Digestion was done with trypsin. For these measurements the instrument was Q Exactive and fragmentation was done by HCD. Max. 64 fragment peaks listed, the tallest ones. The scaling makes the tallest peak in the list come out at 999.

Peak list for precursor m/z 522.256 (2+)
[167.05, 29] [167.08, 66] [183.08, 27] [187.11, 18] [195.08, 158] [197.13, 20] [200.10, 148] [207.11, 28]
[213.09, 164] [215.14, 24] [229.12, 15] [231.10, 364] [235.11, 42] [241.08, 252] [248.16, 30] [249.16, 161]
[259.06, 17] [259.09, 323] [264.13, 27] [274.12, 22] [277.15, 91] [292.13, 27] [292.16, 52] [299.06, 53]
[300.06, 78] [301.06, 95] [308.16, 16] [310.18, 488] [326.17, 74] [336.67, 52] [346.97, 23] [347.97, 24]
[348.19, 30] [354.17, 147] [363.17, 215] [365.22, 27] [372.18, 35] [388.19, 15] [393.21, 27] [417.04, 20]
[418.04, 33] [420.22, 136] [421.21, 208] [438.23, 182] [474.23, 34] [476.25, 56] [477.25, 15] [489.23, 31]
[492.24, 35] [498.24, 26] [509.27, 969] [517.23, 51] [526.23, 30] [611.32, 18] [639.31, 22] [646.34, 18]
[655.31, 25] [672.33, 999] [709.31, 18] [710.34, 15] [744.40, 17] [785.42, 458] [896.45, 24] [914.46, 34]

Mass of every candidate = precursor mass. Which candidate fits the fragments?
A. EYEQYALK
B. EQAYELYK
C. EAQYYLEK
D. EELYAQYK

EELYAQYK, candidate D.

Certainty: secure
Peak identities: 672.33 -> y5, 509.27 -> y4, 310.18 -> y2, 785.42 -> y6, 231.10 -> a2, 259.09 -> b2, 241.08 -> b2-H2O, 363.17 -> internal-YAQ, 421.21 -> y3-NH3, 438.23 -> y3, 249.16 -> internal-LY-CO, 200.10 -> internal-AQ, 354.17 -> b3-H2O, 420.22 -> y3-H2O, 277.15 -> internal-LY, 476.25 -> internal-LYAQ, 336.67 -> y5²⁺, 292.16 -> y2-H2O, 517.23 -> b4-H2O, 235.11 -> internal-YA, 372.18 -> b3, 492.24 -> y4-NH3, 914.46 -> y7, 526.23 -> internal-YAQY, 348.19 -> internal-LYA, 207.11 -> internal-YA-CO, 264.13 -> internal-QY-CO, 393.21 -> y6²⁺, 292.13 -> internal-QY, 655.31 -> y5-NH3, 896.45 -> y7-H2O